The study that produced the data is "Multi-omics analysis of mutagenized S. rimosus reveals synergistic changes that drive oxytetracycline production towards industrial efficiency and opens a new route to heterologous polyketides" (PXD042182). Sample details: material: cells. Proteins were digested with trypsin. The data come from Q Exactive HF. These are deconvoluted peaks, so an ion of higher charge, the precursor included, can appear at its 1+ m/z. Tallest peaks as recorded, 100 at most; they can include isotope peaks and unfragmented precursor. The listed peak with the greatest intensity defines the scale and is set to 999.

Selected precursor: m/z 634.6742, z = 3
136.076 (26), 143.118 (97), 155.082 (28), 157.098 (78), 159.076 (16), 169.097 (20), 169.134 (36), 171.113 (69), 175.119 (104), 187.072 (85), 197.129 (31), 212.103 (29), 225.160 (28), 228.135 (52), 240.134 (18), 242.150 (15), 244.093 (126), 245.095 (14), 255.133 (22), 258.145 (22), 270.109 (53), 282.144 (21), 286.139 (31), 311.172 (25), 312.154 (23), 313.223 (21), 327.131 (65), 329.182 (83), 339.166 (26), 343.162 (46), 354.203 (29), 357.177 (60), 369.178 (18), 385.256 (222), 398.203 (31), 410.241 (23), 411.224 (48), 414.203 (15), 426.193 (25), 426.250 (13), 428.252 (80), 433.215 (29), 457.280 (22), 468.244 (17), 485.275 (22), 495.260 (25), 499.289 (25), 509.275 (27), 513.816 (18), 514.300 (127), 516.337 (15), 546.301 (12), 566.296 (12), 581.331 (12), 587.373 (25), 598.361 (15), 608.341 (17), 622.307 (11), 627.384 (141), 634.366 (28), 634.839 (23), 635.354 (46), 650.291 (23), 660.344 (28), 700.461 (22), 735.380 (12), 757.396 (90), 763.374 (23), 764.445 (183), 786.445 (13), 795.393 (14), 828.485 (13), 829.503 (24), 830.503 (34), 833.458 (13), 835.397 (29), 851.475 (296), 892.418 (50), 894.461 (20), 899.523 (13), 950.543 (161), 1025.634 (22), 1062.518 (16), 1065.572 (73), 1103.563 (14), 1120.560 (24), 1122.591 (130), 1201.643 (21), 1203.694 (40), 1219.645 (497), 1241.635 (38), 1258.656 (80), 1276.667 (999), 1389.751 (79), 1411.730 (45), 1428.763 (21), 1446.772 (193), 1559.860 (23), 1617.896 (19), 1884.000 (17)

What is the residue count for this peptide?
A total of 19 residues.

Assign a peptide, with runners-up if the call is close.
VGEGLGIGPGDVSHLEPLR (almost certain, 99%)

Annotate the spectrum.
1276.667 → y12
1219.645 → y11
851.475 → y7
385.256 → y3
1446.772 → y14
764.445 → y6
950.543 → y8
627.384 → y5
1122.591 → y10
514.300 → y4
244.093 → internal-GEG
175.119 → y1
143.118 → internal-GL-CO
187.072 → internal-GE
1258.656 → y12-H2O
1389.751 → y13
157.098 → b2
1065.572 → y9
171.113 → internal-GL
327.131 → internal-GPGD
357.177 → internal-GEGL
270.109 → internal-PGD
228.135 → internal-GLG
343.162 → b4
286.139 → b3
212.103 → internal-GPG
155.082 → internal-GP
495.260 → b6-H2O
1120.560 → b13-H2O
1559.860 → y15
258.145 → a3
1428.763 → y14-H2O
1201.643 → y11-H2O
369.178 → internal-PGDV
608.341 → b7-H2O
159.076 → internal-GE-CO
245.095 → internal-GEG 13C
833.458 → y7-H2O

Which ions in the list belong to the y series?
y1, y3, y4, y5, y6, y7, y8, y9, y10, y11, y12, y13, y14 and y15.